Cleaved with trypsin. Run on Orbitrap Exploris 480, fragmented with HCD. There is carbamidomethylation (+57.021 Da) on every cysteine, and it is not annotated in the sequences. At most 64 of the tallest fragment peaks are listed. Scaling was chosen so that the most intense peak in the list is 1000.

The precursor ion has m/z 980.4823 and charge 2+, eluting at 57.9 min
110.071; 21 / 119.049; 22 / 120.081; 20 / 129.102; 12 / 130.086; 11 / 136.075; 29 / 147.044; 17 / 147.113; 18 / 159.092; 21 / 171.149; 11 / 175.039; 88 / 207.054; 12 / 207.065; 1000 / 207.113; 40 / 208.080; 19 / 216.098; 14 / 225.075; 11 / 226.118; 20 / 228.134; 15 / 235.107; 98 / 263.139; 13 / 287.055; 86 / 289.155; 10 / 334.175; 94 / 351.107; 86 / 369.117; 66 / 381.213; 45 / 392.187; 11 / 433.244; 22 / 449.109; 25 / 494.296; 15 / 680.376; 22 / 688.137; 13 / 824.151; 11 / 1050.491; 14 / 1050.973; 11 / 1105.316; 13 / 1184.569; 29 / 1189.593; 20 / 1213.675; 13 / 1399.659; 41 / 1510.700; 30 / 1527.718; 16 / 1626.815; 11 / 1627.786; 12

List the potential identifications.
AYVVQSQNNFEWISFK (very strong, 99%)

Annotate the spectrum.
imm(F) at 120.081; y1-18 at 129.102; y1-17 at 130.086; imm(Y) at 136.075; y1 at 147.113; imm(W) at 159.092; a2 at 207.113; b2 at 235.107; b3 at 334.175; y3 at 381.213; b4 at 433.244; y4 at 494.296; y5 at 680.376; y9 at 1184.569; y11 at 1399.659; y12-17 at 1510.700; y12 at 1527.718

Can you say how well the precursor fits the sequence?
theoretical_mz=980.4836; error=-1.3 ppm.